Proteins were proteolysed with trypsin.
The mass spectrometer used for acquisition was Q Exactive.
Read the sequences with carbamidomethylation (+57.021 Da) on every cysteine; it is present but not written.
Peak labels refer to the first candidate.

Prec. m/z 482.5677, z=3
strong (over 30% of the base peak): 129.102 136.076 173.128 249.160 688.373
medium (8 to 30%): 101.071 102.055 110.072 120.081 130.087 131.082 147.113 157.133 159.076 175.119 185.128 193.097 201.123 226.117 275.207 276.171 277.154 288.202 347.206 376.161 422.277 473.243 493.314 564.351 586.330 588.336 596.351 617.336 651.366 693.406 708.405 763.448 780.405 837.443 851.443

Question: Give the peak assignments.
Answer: {"y1-H2O": 129.102, "Imm-Y": 136.076, "Imm-E": 102.055, "b2": 159.076, "y1": 147.113, "internal-AFK": 347.206, "a2": 131.082, "Imm-F": 120.081, "y2": 275.207, "y7": 708.405, "y4": 493.314, "y1-NH3": 130.087, "y3": 422.277, "y8": 837.443, "y5": 564.351}

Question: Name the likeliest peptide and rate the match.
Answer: TGTGYEEGSAAFKK
Conf.: almost certain